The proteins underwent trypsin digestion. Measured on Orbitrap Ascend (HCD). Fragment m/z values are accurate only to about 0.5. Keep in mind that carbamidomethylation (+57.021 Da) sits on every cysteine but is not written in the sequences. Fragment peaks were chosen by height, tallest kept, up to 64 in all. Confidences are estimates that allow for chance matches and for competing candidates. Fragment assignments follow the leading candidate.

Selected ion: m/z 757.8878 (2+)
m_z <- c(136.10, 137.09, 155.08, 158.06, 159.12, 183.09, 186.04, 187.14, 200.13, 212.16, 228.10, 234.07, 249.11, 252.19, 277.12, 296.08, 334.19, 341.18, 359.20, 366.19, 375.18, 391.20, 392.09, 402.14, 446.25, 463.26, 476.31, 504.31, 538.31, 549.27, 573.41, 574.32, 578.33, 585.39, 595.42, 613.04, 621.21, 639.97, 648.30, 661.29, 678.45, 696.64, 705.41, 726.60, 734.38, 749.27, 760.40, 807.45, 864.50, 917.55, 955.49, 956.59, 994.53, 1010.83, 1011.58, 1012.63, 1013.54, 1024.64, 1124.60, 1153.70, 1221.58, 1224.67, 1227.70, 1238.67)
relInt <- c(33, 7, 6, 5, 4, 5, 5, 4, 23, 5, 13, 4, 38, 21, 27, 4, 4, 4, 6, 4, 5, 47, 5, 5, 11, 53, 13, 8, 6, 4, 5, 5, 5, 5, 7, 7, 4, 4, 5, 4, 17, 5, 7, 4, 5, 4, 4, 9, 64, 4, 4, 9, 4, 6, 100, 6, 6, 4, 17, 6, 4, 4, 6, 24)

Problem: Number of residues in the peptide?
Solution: It has 13 residues.

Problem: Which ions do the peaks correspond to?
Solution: 155.08 -> y1, 252.19 -> y2, 366.19 -> y3, 463.26 -> y4, 678.45 -> y6, 807.45 -> y7, 864.50 -> y8, 1011.58 -> y9, 1124.60 -> y10, 1238.67 -> y11, 277.12 -> b2, 391.20 -> b3, 504.31 -> b4, 446.25 -> y4-NH3, 573.41 -> y5-H2O, 661.29 -> y6-NH3, 994.53 -> y9-NH3, 1221.58 -> y11-NH3, 249.11 -> a2, 476.31 -> a4, 392.09 -> b3 13C, 1012.63 -> y9 13C

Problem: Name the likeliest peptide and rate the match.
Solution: YLNIFGESQPNPK[+8.0142] - 0.99

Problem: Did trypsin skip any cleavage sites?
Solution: None.

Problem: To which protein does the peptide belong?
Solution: Electrogenic aspartate/glutamate antiporter SLC25A13, mitochondrial (SLC25A13, Q9UJS0), residues 44 to 56.

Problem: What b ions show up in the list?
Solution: b2, b3 and b4.

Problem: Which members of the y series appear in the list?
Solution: y1, y2, y3, y4, y6, y7, y8, y9, y10 and y11.